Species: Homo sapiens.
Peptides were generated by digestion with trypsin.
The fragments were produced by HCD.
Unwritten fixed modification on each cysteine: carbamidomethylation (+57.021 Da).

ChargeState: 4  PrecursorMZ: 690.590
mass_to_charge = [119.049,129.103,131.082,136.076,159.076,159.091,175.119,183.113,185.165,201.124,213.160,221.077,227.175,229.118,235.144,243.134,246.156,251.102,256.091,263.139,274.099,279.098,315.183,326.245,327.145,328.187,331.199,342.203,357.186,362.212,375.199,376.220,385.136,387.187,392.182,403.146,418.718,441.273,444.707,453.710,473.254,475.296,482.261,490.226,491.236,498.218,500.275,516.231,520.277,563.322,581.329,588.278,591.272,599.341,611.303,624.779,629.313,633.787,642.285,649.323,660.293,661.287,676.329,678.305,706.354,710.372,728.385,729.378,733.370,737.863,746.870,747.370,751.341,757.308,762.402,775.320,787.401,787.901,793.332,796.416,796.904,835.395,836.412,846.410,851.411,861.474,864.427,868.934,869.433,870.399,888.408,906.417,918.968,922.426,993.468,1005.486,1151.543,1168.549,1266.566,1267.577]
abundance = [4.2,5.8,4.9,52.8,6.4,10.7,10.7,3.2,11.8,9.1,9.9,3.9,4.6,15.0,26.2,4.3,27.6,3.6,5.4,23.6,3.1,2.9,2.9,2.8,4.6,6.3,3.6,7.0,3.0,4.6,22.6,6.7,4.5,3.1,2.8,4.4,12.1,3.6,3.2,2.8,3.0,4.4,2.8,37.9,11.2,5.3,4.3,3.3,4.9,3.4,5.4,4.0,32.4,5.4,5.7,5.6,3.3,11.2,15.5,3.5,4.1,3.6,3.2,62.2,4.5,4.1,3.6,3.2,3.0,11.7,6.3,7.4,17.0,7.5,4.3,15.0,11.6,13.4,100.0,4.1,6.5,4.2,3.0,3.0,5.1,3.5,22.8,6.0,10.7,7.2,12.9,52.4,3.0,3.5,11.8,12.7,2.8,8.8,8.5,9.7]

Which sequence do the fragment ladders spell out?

The precursor m/z of 690.590 at charge 4+ translates to a neutral mass of 2758.331 Da.

y series from the C-terminal end, starting value H2O + H+ (19.018):
y1 175.119: +156.101 = R
y2 246.156: +71.037 = A
y3 375.199: +129.043 = E
y4 490.226: +115.027 = D
y5 591.272: +101.046 = T
y6 678.305: +87.033 = S
y7 793.332: +115.027 = D
y8 906.417: +113.085 = L/I
y9 1005.486: +99.069 = V
y10 1168.549: +163.063 = Y
The whole peptide (MH+) lies 1590.79 above the last y ion, matching a gap, left open

b ladder from the N-terminus, baseline proton = 1.007:
b2 159.076: +158.069 = a gap that fits A + S, or G + T (order open)
b4 473.254: +314.178 = a gap that fits K + W (order open)
b5 588.278: +115.024 = D
b6 751.341: +163.063 = Y
b7 864.427: +113.086 = L/I
b8 993.468: +129.041 = E
b10 1151.543: +158.075 = a gap that fits A + S, or G + T (order open)
b11 1266.566: +115.023 = D

From b 1266.566, y 1168.549 and the neutral mass: 325.23 = a gap, left open

The steps fix (158.069 Da)(314.178 Da)DYLE(158.075 Da)D(325.23 Da)YVLDSTDEAR, where a mass stands for residues that they leave open. L stands for leucine or isoleucine, which have the same mass.

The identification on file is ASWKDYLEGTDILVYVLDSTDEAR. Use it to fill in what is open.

158.069 = AS (calculated 158.069)
314.178 = WK (calculated 314.174)
158.075 = GT (calculated 158.069)
325.23 = ILV (calculated 325.237)
The whole peptide comes to 2758.334 Da, against 2758.331 measured.

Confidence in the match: 0.99
Annotation:
mz,ion
131.082,a2
136.076,Y immonium
159.076,b2
159.091,W immonium
175.119,y1
185.165,internal LV-28
201.124,internal DI-28
213.160,internal LV
227.175,internal IL
229.118,internal DI
235.144,internal VY-28
243.134,internal LE
246.156,y2
251.102,internal DY-28
263.139,internal VY
279.098,internal DY
315.183,internal WK
326.245,internal ILV
327.145,b3-18
328.187,internal VLD
342.203,internal DIL
357.186,y3-18
375.199,y3
387.187,internal GTDI
392.182,internal DYL
403.146,internal EGTD
441.273,internal DILV
444.707,y8-18^2
453.710,y8^2
473.254,b4
490.226,y4
520.277,internal KDYL
588.278,b5
591.272,y5
624.779,b11-18^2
633.787,b11^2
660.293,y6-18
678.305,y6
737.863,b13-18^2
746.870,b13^2
747.370,b13^2 isotope
751.341,b6
775.320,y7-18
787.401,b14-18^2
787.901,b14-18^2 isotope
793.332,y7
846.410,b7-18
864.427,b7
868.934,b15-18^2
869.433,b15-18^2 isotope
888.408,y8-18
906.417,y8
993.468,b8
1005.486,y9
1151.543,b10
1168.549,y10
1266.566,b11
1267.577,b11 isotope